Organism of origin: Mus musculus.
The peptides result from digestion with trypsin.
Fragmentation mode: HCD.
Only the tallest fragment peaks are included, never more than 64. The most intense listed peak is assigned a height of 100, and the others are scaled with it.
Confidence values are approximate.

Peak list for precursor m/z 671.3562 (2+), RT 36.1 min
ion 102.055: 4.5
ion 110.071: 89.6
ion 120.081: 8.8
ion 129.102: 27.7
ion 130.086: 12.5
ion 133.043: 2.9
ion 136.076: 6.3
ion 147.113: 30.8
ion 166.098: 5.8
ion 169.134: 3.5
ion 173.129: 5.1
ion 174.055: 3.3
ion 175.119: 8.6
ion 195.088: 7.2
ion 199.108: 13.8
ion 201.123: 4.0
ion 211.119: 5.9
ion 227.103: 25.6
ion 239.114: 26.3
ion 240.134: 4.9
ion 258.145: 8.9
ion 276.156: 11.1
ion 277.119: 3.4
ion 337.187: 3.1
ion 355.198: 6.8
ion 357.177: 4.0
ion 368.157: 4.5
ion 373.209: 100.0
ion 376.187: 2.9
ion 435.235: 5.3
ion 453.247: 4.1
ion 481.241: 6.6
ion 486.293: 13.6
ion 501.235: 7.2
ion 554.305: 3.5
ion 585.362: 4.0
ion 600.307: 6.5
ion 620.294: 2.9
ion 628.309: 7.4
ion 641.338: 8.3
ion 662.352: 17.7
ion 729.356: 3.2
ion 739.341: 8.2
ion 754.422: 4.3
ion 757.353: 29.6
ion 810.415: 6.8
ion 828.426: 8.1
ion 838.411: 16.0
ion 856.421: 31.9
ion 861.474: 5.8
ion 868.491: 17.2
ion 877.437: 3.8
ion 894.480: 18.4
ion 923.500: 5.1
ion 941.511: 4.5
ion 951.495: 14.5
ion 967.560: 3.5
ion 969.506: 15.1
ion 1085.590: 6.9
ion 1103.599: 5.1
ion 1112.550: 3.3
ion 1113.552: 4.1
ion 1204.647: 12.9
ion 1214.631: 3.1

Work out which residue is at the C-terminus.
It is lysine (K).

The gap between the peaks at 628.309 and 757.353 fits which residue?
Between the peaks lies a gap of 129.044, matching glutamate (E), for which the residue mass is 129.043.

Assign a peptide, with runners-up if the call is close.
HTT(fo)IFEVLPEK
Estimated probability: 0.90

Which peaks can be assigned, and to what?
102.055 = imm E, 110.071 = imm H, 120.081 = imm F, 129.102 = y(1)-H2O, 130.086 = y(1)-NH3, 147.113 = y(1), 199.108 = internal PE-CO, 211.119 = a(2), 227.103 = internal PE, 239.114 = b(2), 258.145 = y(2)-H2O, 276.156 = y(2), 277.119 = internal FE, 355.198 = y(3)-H2O, 368.157 = b(3), 373.209 = y(3), 376.187 = internal FEV, 453.247 = a(4), 481.241 = b(4), 486.293 = y(4), 585.362 = y(5), 628.309 = b(5), 662.352 = precursor-H2O²⁺, 729.356 = a(6), 739.341 = b(6)-H2O, 757.353 = b(6), 828.426 = a(7), 838.411 = b(7)-H2O, 856.421 = b(7), 861.474 = y(7), 941.511 = a(8), 951.495 = b(8)-H2O, 969.506 = b(8), 1085.590 = y(9)-H2O, 1103.599 = y(9), 1204.647 = y(10)

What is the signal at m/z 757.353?
The annotation at m/z 757.353 is b(6), which stands for the first 6 residues (HTTIFE), charge 1+.

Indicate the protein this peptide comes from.
Serotransferrin (Tf, Q921I1), residues 226 to 236 (shared; other genes: 1).